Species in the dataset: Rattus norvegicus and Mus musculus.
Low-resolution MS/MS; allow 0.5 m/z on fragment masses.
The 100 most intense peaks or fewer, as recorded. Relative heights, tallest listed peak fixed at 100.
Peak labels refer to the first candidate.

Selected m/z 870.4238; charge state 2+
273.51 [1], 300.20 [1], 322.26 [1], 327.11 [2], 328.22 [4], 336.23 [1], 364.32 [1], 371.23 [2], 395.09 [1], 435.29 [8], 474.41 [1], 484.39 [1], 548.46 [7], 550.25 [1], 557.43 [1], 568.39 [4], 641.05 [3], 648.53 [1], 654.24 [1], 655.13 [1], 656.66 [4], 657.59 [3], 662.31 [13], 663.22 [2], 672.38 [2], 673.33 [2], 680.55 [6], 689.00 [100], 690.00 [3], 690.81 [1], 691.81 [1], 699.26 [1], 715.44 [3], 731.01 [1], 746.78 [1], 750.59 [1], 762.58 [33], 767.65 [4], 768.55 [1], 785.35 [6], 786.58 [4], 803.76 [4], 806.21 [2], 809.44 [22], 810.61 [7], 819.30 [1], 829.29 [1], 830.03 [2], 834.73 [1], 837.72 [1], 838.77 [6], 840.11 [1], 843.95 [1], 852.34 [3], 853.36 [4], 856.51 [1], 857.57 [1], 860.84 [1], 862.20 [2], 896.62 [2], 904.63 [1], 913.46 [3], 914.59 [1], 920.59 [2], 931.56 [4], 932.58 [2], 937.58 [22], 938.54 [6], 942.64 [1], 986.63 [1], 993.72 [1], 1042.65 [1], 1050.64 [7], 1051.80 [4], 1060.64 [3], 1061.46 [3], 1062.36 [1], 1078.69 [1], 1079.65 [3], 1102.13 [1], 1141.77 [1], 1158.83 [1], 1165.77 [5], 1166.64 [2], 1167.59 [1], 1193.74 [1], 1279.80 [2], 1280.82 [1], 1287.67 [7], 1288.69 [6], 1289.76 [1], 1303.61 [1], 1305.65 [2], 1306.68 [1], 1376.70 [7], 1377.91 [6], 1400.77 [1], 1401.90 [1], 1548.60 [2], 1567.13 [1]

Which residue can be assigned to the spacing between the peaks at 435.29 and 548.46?
The gap equals 113.17 and corresponds to leucine or isoleucine (L/I), which has a residue mass of 113.08.

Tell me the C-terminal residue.
R (arginine).

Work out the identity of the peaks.
435.29 (y3); 548.46 (y4); 662.31 (y5 or a6); 672.38 (b6-H2O); 689.00 (y11^2); 762.58 (y12^2); 785.35 (b7-H2O); 809.44 (y6); 810.61 (y6 isotope); 913.46 (b8-H2O); 914.59 (b8-H2O isotope); 920.59 (y7-NH3); 931.56 (b8); 932.58 (b8 isotope); 937.58 (y7); 938.54 (y7 isotope); 1060.64 (b9-H2O); 1061.46 (b9-NH3); 1062.36 (b9-NH3 isotope); 1165.77 (y9); 1166.64 (y9 isotope); 1287.67 (b11-H2O); 1376.70 (y11)

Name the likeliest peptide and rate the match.
1. ESFPNDLQFNILM(+15.99)R, secure, 99%

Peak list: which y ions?
y3, y4, y6, y7, y9, y11 and y12.

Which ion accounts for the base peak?
m/z 689.00 is assigned as y11^2, that is, the last 11 residues (PNDLQFNILMR), charge 2+.

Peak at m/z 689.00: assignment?
m/z 689.00 is assigned as y11^2, that is, the last 11 residues (PNDLQFNILMR), charge 2+.